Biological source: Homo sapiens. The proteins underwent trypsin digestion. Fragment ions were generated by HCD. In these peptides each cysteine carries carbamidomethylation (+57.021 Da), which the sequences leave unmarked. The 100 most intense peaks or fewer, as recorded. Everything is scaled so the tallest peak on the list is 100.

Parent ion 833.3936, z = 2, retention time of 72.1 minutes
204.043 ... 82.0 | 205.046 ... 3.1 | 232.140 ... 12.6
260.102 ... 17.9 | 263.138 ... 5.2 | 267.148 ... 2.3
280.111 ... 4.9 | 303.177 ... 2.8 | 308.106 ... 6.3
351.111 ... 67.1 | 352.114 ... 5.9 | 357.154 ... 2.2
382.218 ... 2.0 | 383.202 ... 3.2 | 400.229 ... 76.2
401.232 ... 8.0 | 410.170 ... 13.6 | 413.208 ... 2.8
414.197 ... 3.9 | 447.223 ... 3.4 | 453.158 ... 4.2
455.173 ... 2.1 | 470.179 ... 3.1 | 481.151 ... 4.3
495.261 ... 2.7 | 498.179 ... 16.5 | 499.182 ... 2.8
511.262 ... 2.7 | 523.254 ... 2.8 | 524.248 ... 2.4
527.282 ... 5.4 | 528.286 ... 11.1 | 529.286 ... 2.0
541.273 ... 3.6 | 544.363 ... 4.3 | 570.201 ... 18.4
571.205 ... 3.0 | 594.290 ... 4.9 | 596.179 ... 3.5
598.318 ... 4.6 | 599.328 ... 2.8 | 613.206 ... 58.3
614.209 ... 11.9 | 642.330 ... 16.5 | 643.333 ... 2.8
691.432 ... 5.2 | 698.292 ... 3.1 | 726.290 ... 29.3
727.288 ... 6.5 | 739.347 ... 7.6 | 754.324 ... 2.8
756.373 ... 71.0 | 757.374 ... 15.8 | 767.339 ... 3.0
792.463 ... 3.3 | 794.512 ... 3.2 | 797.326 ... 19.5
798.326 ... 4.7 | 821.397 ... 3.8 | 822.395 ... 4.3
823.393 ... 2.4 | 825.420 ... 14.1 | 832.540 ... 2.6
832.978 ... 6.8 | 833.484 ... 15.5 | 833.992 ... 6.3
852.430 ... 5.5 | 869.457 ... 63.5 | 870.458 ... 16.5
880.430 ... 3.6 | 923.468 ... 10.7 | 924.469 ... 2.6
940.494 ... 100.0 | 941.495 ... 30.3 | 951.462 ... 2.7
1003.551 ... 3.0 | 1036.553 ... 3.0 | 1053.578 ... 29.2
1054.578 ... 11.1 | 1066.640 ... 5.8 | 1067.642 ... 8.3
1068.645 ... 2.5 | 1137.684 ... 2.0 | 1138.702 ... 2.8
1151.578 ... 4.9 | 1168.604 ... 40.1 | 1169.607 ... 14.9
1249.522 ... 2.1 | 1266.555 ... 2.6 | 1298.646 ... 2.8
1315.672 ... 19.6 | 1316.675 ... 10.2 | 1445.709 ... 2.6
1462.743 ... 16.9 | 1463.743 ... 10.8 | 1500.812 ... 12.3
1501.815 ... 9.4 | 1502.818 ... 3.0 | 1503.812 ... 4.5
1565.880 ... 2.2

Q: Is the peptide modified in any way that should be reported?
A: Yes. On the peptide: carbamylation on the N-terminus.

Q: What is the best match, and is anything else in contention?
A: {"(carb)-CFFDIAINNQPAGR": "confident, 99%"}

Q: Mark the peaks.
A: 204.043 is b1 | 205.046 is b1 13C | 232.140 is y2 | 303.177 is y3 | 351.111 is b2 | 352.114 is b2 13C | 357.154 is NNQ internal | 382.218 is y4-H2O | 383.202 is y4-NH3 | 400.229 is y4 | 401.232 is y4 13C | 410.170 is FFD internal | 447.223 is FDIA internal | 470.179 is a3 | 498.179 is b3 | 499.182 is b3 13C | 511.262 is y5-NH3 | 523.254 is FFDI internal | 528.286 is y5 | 529.286 is y5 13C | 613.206 is b4 | 614.209 is b4 13C | 642.330 is y6 | 643.333 is y6 13C | 698.292 is a5 | 726.290 is b5 | 727.288 is b5 13C | 739.347 is y7-NH3 | 756.373 is y7 | 757.374 is y7 13C | 797.326 is b6 | 798.326 is b6 13C | 852.430 is y8-NH3 | 869.457 is y8 | 870.458 is y8 13C | 923.468 is y9-NH3 | 924.469 is y9-NH3 13C | 940.494 is y9 | 941.495 is y9 13C | 1036.553 is y10-NH3 | 1053.578 is y10 | 1054.578 is y10 13C | 1151.578 is y11-NH3 | 1168.604 is y11 | 1169.607 is y11 13C | 1249.522 is b10-NH3 | 1266.555 is b10 | 1298.646 is y12-NH3 | 1315.672 is y12 | 1316.675 is y12 13C | 1445.709 is y13-NH3 | 1462.743 is y13 | 1463.743 is y13 13C